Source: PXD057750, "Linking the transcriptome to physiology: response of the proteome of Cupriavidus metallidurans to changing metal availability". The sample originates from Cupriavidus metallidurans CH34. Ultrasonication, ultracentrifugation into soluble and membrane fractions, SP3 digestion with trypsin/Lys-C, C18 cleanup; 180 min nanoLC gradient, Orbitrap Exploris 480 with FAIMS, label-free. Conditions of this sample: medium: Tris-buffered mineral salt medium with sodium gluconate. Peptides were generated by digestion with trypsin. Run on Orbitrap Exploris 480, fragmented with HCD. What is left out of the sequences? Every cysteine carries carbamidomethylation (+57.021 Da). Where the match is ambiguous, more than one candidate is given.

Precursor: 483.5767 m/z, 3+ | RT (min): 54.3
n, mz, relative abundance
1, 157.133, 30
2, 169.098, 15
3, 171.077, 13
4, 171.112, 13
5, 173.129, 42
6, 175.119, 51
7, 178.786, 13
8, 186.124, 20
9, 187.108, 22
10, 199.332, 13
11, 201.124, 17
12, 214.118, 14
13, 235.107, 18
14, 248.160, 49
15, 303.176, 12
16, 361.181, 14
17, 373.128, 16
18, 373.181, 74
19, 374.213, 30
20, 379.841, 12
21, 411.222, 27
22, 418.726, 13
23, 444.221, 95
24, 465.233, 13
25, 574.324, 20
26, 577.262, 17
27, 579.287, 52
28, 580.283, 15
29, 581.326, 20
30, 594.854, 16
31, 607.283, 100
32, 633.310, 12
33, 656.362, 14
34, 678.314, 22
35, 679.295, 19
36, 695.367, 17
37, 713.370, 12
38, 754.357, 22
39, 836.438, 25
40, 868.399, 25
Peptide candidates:
1. RTDAYFNVAYTK - 99%
Modified residues: none; Chemical formula: C66H97N17O20; Calculated monoisotopic mass: 1447.7096 Da; Precursor mass error: -0.9 ppm; Explained intensity: 53%; Cleavages seen: 7 of 11
Peak labels:
m/z 248.160: y2
m/z 411.222: y3
m/z 581.326: y5
m/z 695.367: y6
m/z 373.181: b3
m/z 444.221: b4
m/z 607.283: b5
m/z 754.357: b6
m/z 868.399: b7
m/z 465.233: y4-NH3
m/z 579.287: a5
m/z 171.112: int(VA)
m/z 186.124: int(NV-CO)
m/z 214.118: int(NV)
m/z 235.107: int(AY)